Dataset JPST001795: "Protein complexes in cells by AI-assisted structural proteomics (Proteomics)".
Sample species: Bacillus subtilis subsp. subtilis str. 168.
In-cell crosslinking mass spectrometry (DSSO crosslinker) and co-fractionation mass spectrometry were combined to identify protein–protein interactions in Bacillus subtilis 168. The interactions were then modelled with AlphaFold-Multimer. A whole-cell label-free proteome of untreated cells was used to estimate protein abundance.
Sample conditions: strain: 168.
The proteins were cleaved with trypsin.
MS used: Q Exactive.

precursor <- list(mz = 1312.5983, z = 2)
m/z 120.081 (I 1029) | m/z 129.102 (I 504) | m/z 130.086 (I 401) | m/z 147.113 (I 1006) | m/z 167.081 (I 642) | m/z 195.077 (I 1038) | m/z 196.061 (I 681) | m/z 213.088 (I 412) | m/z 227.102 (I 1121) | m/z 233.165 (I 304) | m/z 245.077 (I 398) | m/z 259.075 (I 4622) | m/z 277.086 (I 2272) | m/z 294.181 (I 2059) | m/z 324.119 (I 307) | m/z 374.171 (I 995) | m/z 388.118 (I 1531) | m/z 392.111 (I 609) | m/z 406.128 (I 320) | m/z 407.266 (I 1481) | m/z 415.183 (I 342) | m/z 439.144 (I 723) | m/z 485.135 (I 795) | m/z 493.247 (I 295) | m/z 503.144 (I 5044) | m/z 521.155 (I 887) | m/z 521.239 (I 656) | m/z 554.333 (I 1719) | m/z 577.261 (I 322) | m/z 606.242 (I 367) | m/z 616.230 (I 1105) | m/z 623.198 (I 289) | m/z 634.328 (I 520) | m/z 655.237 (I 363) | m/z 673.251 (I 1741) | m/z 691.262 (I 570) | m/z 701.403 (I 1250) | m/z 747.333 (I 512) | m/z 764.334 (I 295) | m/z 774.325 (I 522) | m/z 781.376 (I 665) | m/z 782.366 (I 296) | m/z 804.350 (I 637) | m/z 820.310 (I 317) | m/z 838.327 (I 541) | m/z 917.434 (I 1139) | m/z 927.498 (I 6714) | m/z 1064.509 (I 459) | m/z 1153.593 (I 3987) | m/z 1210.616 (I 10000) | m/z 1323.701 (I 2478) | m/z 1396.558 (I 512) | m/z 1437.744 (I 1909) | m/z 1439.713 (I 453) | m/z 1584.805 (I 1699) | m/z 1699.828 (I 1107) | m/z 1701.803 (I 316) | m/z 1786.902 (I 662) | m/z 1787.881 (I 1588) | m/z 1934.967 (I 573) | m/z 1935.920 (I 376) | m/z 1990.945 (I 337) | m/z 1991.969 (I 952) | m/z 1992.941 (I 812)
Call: EM[Oxidation]EDLGFSDFNLGPEPEFFLFK
Estimated confidence: firm, 99%
Elemental formula: C123H170N24O38S
Monoisotopic mass: 2623.1829 Da
Mass error: -0.3 ppm
Explained intensity: 80%
Backbone bonds with an ion: 18 of 21
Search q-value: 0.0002
Measured neutral mass: 2623.182 Da
Order not shown by the fragments: E1-M2, P14-E15, P16-E17
Assigned peaks: 120.081 (immonium F), 129.102 (y1-18), 130.086 (y1-17), 147.113 (y1), 213.088 (b2-64), 227.102 (internal PE), 245.077 (internal ED), 259.075 (b2-18), 277.086 (b2), 294.181 (y2), 374.171 (internal PEF), 388.118 (b3-18), 392.111 (internal M[Oxidation]ED), 406.128 (b3), 407.266 (y3), 415.183 (internal EDLG), 503.144 (b4-18), 521.155 (b4), 521.239 (internal PEFF), 554.333 (y4), 616.230 (b5-18), 634.328 (internal PEFFL), 673.251 (b6-18), 691.262 (b6), 701.403 (y5), 747.333 (internal PEPEFF), 774.325 (b7-64), 820.310 (b7-18), 838.327 (b7), 927.498 (y7), 1153.593 (y9), 1210.616 (y10), 1323.701 (y11), 1396.558 (b12-18), 1437.744 (y12), 1584.805 (y13), 1699.828 (y14), 1990.945 (y17)